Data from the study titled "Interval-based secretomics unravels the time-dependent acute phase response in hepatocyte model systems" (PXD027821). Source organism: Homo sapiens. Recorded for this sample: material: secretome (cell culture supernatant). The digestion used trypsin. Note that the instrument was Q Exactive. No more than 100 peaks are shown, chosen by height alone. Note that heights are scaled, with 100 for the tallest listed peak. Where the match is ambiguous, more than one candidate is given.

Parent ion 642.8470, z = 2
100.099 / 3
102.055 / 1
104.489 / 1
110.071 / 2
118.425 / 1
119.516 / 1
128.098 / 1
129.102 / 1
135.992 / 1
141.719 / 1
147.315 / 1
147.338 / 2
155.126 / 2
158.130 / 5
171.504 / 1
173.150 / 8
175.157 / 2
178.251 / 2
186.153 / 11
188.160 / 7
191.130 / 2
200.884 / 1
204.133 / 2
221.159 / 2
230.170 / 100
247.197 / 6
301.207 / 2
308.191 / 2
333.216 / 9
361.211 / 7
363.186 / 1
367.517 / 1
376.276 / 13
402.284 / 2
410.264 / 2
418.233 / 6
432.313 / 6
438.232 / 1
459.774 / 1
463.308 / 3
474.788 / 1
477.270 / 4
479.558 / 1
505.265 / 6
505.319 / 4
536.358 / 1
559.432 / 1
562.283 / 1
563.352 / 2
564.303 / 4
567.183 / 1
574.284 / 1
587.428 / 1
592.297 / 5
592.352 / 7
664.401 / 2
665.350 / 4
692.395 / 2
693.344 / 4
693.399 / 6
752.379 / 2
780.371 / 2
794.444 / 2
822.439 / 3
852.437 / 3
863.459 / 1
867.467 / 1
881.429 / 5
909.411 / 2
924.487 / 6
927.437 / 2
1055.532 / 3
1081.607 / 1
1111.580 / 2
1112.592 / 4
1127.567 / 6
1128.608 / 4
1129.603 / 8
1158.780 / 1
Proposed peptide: [+229.1629]-MGSSTSEK[+229.1629]
Confidence: 99%
Modified residues: a TMT 6/10/11-plex tag on the N-terminus and a TMT 6/10/11-plex tag on K8
Calculated mass: 1283.6797 Da
Error: -0.2 ppm
Bond coverage: 7 of 7
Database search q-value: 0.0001
Neutral mass: 1283.679 Da
Residues the ladder does not order: none
Annotation: 102.06 is E immonium, 230.17 is intact tag, 333.22 is a1, 361.21 is b1, 376.28 is y1, 418.23 is b2, 477.27 is a3, 505.27 is b3, 505.32 is y2, 564.30 is a4, 574.28 is b4-18, 592.30 is b4, 592.35 is y3, 665.35 is a5, 693.34 is b5, 693.40 is y4, 752.38 is a6, 780.37 is b6, 867.47 is y6, 924.49 is y7